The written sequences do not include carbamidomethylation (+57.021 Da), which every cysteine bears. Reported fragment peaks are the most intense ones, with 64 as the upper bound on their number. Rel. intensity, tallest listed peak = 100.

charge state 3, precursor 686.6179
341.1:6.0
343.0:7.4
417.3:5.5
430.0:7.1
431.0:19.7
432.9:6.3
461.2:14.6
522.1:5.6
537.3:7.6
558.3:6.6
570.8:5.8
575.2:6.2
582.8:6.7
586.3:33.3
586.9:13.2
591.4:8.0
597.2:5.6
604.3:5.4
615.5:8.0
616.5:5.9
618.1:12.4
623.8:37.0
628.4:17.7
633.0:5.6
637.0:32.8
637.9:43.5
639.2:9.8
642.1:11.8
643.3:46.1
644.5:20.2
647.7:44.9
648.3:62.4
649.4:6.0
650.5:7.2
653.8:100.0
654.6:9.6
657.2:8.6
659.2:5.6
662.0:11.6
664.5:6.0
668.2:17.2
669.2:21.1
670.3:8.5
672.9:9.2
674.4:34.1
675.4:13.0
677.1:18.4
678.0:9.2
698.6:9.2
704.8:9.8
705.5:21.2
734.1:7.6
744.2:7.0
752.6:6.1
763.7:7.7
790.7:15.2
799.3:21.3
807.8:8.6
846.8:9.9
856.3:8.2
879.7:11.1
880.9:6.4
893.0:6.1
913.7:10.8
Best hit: VPTYPEACS(ph)PGNGGPDFGR (very high, 99%)
PTMs: phosphorylation on S9
Formula: C85H125N24O32PS
Intensity explained: 28%
Bond coverage: 7 of 18
Protein: Speriolin-like protein (Spatc1l, Q9D9W0)
Taxon: Mus musculus
Neutral mass: 2056.832 Da
Order taken from the database: V1-Y4, E6-C8, S9-N12, P15-F17, G18-R19
Peak identities: 461.2 = b4, 558.3 = b5, 570.8 = y11++, 591.4 = y5, 628.4 = b12-H3PO4++, 648.3 = y6, 649.4 = y6 13C, 653.8 = precursor-H3PO4+++, 705.5 = y7, 799.3 = y15++, 913.7 = b17++

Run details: The sample was sourced from Mus musculus. The proteins had been digested by trypsin. Spectra were acquired by CID fragmentation; the instrument was LTQ Orbitrap. MS2 resolution: low (0.5 m/z tolerance).